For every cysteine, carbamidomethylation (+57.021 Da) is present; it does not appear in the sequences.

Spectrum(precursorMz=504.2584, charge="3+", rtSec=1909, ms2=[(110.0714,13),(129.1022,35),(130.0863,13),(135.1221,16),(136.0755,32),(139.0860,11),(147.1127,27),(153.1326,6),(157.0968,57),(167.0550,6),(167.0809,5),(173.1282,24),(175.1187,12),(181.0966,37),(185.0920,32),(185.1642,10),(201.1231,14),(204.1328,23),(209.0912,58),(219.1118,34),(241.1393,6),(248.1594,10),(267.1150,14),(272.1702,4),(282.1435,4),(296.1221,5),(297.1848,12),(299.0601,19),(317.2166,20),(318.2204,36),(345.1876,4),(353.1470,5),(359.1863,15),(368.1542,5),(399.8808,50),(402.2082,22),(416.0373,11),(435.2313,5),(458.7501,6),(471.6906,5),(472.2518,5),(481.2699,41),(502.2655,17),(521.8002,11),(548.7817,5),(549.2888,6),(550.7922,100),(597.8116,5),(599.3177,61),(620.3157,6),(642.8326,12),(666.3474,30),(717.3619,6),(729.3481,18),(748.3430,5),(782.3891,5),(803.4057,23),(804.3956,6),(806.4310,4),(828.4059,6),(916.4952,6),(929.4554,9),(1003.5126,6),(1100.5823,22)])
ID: EPSPPSIHGQPSSGK(+6)
Match confidence: 0.99
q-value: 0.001 | From protein: Neural cell adhesion molecule 2 (Ncam2, O35136) | Taxon: Mus musculus | Residues the ladder does not order: E1-P2, G9-Q10, P11-S12, S13-G14
Fragment annotation:
* 110.0714 = immonium H
* 135.1221 = y1-H2O
* 153.1326 = y1
* 209.0912 = b2-H2O
* 241.1393 = y5++
* 282.1435 = int(PSP)
* 296.1221 = b3-H2O
* 297.1848 = y3
* 399.8808 = y12+++
* 402.2082 = y8++
* 435.2313 = int(PSIH)
* 458.7501 = y9++
* 481.2699 = y5
* 502.2655 = y10++
* 550.7922 = y11++
* 599.3177 = y12++
* 620.3157 = int(PSIHGQ)
* 642.8326 = y13++
* 666.3474 = y7
* 803.4057 = y8
* 916.4952 = y9
* 1003.5126 = y10
* 1100.5823 = y11

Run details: Sample species: Mus musculus. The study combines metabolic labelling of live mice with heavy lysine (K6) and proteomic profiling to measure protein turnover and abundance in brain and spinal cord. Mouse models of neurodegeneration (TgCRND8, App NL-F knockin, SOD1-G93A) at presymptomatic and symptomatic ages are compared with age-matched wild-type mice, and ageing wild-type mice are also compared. Digestion protease: trypsin. Which instrument and fragmentation? Q Exactive and HCD.